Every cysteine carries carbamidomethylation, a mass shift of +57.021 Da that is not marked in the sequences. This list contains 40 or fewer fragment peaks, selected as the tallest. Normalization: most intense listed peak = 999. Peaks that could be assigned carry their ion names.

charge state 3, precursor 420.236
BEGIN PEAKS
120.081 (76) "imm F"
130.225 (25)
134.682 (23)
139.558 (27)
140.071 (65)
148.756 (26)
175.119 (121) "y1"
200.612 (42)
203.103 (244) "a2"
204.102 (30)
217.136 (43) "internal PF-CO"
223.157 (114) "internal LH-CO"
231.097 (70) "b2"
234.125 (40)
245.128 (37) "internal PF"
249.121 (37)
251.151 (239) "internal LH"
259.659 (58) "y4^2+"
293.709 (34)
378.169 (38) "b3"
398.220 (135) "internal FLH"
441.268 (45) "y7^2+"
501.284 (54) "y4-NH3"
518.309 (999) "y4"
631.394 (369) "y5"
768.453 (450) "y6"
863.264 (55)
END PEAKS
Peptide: TEFLHLPFVR
Confidence: secure, 99%
Mods: none; Molecular formula: C61H91N15O14; Theoretical neutral mass: 1257.6870 Da; Matched intensity: 88%; Backbone bonds with an ion: 6 of 9; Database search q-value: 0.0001; Species: Trichoplusia ni; Residues the ladder does not order: T1-E2, P7-V9

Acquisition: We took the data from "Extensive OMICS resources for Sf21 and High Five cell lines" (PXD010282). Organisms in this study: Spodoptera frugiperda and Trichoplusia ni. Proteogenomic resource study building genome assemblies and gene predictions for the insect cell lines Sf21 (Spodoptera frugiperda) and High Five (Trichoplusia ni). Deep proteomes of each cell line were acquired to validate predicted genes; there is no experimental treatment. The sample: strain: High Five; material: cells; extract: tryptic peptides, high pH reversed-phase prefractionated; method: MaxQuant Andromeda peak list, HCD FTMS. Enzyme: trypsin. Fragments with a clear isotope pattern were recalculated as singly charged ions.